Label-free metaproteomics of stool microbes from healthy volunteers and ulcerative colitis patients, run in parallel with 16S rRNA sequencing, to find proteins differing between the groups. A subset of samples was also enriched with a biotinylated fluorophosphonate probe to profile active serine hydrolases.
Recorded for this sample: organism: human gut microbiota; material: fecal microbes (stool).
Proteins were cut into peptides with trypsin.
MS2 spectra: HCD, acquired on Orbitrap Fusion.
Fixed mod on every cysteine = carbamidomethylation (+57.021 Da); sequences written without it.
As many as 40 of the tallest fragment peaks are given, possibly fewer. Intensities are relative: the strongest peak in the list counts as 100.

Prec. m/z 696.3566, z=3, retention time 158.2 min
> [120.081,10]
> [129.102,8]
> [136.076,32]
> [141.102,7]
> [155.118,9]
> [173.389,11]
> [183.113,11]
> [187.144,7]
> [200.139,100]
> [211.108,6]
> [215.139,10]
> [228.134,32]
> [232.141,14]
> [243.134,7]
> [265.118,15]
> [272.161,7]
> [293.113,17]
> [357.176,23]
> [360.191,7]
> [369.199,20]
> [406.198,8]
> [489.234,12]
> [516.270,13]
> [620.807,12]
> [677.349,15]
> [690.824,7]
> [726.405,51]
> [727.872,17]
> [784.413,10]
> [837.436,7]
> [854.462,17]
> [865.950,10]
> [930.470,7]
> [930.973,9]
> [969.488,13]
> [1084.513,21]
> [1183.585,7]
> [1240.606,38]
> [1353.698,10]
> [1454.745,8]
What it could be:
1. NIEYLTLGVDDQPLFHGR 0.99
PTMs: none | Elemental formula: C94H143N25O29 | Monoisotopic mass: 2086.0484 Da | Mass error: -0.2 ppm | Explained intensity: 89% | Bond coverage: 14 of 17 | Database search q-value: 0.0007 | Stretches of unproven order: N1-I2, P13-L14, G17-R18
Identified fragments: 232.141 is y2+, 369.199 is y3+, 516.270 is y4+, 726.405 is y6+, 854.462 is y7+, 969.488 is y8+, 1084.513 is y9+, 1183.585 is y10+, 1240.606 is y11+, 620.807 is y11++, 1353.698 is y12+, 677.349 is y12++, 1454.745 is y13+, 727.872 is y13++, 784.413 is y14++, 865.950 is y15++, 930.470 is y16++, 228.134 is b2+, 357.176 is b3+, 837.436 is y7-NH3+, 211.108 is b2-NH3+, 200.139 is a2+, 187.144 is internal LT-CO, 215.139 is internal LT, 243.134 is internal IE, 265.118 is internal EY-CO, 272.161 is internal TLG, 293.113 is internal EY, 406.198 is internal IEY, 120.081 is imm. F, 136.076 is imm. Y, 930.973 is y16++ iso1